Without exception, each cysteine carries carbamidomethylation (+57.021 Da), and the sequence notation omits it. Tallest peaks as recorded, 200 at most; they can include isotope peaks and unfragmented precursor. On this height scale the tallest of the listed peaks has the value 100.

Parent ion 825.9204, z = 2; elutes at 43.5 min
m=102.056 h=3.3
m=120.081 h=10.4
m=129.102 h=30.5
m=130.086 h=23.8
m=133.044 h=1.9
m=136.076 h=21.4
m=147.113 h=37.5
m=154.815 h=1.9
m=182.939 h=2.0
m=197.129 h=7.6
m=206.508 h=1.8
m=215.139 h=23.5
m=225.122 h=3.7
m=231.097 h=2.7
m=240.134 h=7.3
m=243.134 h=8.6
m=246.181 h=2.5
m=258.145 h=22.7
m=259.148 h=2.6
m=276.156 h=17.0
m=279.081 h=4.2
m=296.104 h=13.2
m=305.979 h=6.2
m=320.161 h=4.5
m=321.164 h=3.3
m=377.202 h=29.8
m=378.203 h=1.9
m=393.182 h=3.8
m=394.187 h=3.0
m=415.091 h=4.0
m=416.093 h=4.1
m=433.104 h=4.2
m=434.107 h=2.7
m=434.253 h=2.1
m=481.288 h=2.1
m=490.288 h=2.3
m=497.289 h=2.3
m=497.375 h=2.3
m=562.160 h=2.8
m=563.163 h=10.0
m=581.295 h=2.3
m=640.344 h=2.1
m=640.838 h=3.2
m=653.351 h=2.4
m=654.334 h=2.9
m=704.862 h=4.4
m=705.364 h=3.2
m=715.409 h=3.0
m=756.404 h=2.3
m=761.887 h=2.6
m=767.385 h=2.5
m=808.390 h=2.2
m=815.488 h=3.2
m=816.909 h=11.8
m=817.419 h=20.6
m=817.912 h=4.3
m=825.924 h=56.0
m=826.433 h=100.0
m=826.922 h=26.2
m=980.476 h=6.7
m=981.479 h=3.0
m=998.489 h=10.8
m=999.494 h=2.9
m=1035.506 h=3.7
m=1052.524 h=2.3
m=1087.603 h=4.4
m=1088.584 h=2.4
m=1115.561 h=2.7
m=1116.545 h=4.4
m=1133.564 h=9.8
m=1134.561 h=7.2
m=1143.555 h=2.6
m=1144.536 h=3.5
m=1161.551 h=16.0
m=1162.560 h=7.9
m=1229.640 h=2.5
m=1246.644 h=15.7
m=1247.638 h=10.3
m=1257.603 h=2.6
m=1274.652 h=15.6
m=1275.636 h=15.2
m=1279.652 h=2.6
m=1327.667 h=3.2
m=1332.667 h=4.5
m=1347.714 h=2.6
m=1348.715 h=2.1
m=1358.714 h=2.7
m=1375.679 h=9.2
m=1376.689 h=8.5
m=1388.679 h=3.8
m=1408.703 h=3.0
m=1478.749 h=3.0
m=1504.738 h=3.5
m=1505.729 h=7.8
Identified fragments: y1 = 147.113 | y2 = 276.156 | y3 = 377.202 | y4 = 490.288 | y5 = 653.351 | y6 = 767.385 | y8 = 1052.524 | y10 = 1279.652 | y10++ = 640.344 | y11 = 1408.703 | y11++ = 704.862 | b2 = 243.134 | b8 = 998.489 | b9 = 1161.551 | b10 = 1274.652 | b11 = 1375.679 | b12 = 1504.738 | y1-H2O = 129.102 | y1-NH3 = 130.086 | y2-H2O = 258.145 | y8-NH3 = 1035.506 | b2-H2O = 225.122 | b5-H2O = 581.295 | b8-H2O = 980.476 | b9-H2O = 1143.555 | b9-NH3 = 1144.536 | b10-NH3 = 1257.603 | a1 = 102.056 | a2 = 215.139 | a9 = 1133.564 | a10 = 1246.644 | precursor-H2O++ = 816.909 | precursor-NH3++ = 817.419 | precursor++ = 825.924 | int(TE) = 231.097 | int(YLT) = 378.203 | immonium Y = 136.076 | y2-H2O isotope = 259.148 | y11++ isotope = 705.364 | b8-H2O isotope = 981.479 | b8 isotope = 999.494 | a9 isotope = 1134.561 | b9 isotope = 1162.560 | a10 isotope = 1247.638 | b11 isotope = 1376.689
Rank 1: EIENIRENYLTEK
Confidence in the match: very strong, 99%
Also possible: none
PTMs: none
Molecular formula: C71H115N19O26
Mass error: +0.1 ppm
Explained intensity: 60%
Bonds covered: 9 of 12
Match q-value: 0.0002
From protein: Peptidase, M16 family (CD630_13200, Q18BI7)
Organism: Clostridioides difficile
Stretches of unproven order: E1-I2, N4-I5, R6-E7

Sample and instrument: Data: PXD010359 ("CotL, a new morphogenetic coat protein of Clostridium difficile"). organism=Clostridioides difficile 630. The study characterises CotL, a spore coat protein of Clostridioides difficile needed for assembly of the spore coat and exosporium. Shotgun proteomics of purified spores was used to identify spore proteins. Only one run, from strain 630 spores, is deposited here. The sample: strain: 630; material: spores; extract: total spore proteins, urea 8 M. Proteolytic enzyme: trypsin. The spectra come from Q Exactive HF, and fragmentation was by HCD.